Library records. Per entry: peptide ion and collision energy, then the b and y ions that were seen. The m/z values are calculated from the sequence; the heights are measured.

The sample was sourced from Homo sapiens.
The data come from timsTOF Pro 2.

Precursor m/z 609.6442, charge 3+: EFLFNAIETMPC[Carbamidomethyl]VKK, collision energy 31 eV
275.208,111 <y2>
277.118,144 <b2>
316.183,266 <y5 2+>
374.276,100 <y3>
381.704,153 <y6 2+>
390.202,211 <b3>
496.749,226 <y8 2+>
534.307,193 <y4>
537.271,144 <b4>
553.291,191 <y9 2+>
588.809,162 <y10 2+>
631.360,1000 <y5>
645.831,164 <y11 2+>
651.314,164 <b5>
719.365,639 <y12 2+>
722.351,151 <b6>
762.400,211 <y6>
775.907,188 <y13 2+>
835.435,84 <b7>
863.448,470 <y7>
992.490,324 <y8>
1105.574,162 <y9>
1176.612,93 <y10>
1290.654,73 <y11>
1437.723,106 <y12>

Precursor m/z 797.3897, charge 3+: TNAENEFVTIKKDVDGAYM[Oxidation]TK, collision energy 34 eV
216.098,794 <b2>
287.135,821 <b3>
395.196,339 <y3>
416.178,804 <b4>
530.221,286 <b5>
558.259,696 <y4>
629.296,428 <y5>
636.319,741 <y11 2+>
659.263,339 <b6>
686.318,428 <y6>
692.861,821 <y12 2+>
743.385,375 <y13 2+>
801.345,80 <y7>
852.926,634 <b15 2+>
866.453,732 <y15 2+>
900.413,89 <y8>
905.400,98 <b8>
930.974,831 <y16 2+>
987.996,500 <y17 2+>
1015.440,80 <y9>
1052.517,982 <y18 2+>
1072.004,812 <b19 2+>
1088.036,1000 <y19 2+>
1122.528,491 <b20 2+>
1143.535,80 <y10>
1271.630,223 <y11>

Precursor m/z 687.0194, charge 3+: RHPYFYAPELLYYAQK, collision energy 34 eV
294.167,511 <b2>
346.208,425 <y3>
351.180,360 <b5 2+>
516.756,158 <b8 2+>
554.283,518 <b4>
562.803,1000 <y9 2+>
581.277,655 <b9 2+>
672.335,410 <y5>
701.352,302 <b5>
785.419,302 <y6>
864.415,345 <b6>
898.503,273 <y7>
935.452,482 <b7>
1124.599,230 <y9>
1161.548,223 <b9>
1195.636,166 <y10>

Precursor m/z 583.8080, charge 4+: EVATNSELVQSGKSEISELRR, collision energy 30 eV
387.235,583 <y6 2+>
444.304,263 <y3>
587.831,113 <y10 2+>
631.347,521 <y11 2+>
695.376,763 <y12 2+>
731.321,299 <b7>
744.910,1000 <y13 2+>
773.463,196 <y6>
780.381,217 <b15 2+>
801.452,572 <y14 2+>
865.973,309 <y15 2+>
909.489,649 <y16 2+>
966.511,417 <y17 2+>
989.537,335 <y8>

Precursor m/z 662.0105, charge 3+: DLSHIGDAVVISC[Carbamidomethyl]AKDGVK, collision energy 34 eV
418.230,587 <y4>
432.716,493 <y8 2+>
546.325,413 <y5>
566.293,543 <b5>
617.362,370 <y6>
738.342,370 <b7>
777.392,464 <y7>
809.379,384 <b8>
864.424,348 <y8>
908.447,1000 <b9>
977.508,522 <y9>
1007.516,65 <b10>
1076.577,384 <y10>

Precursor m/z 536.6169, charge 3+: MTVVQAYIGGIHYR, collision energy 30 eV
332.164,270 <b3>
338.182,137 <y2>
351.688,180 <y6 2+>
408.230,203 <y7 2+>
431.232,25 <b4>
475.241,68 <y3>
489.761,215 <y8 2+>
525.280,60 <y9 2+>
559.291,60 <b5>
588.325,147 <y4>
630.328,55 <b6>
645.347,377 <y5>
702.368,1000 <y6>
815.452,558 <y7>
978.516,265 <y8>
1049.553,185 <y9>
1177.611,292 <y10>

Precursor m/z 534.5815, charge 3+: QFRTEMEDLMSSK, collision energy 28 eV
234.145,441 <y2>
321.177,951 <y3>
452.217,598 <y4>
519.221,480 <b8 2+>
535.231,686 <y9 2+>
565.301,471 <y5>
662.326,1000 <b5>
663.805,1000 <y11 2+>
680.328,520 <y6>
737.339,873 <y12 2+>
793.366,88 <b6>
809.371,990 <y7>
922.409,627 <b7>
940.411,216 <y8>
1037.436,461 <b8>
1069.454,382 <y9>
1150.520,490 <b9>

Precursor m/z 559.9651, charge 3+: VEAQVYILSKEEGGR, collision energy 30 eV
289.162,221 <y3>
494.775,552 <y9 2+>
547.247,273 <y5>
576.306,766 <y10 2+>
625.841,578 <y11 2+>
675.342,370 <y6>
725.388,1000 <y13 2+>
762.374,500 <y7>
875.458,396 <y8>
988.542,325 <y9>
1151.605,760 <y10>

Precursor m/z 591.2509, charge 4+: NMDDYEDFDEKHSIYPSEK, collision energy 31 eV
460.240,1000 <y4>
476.145,619 <b4>
623.304,762 <y5>
639.208,690 <b5>
666.825,631 <y11 2+>
740.359,726 <y12 2+>
823.420,774 <y7>
862.394,548 <y14 2+>
960.479,893 <y8>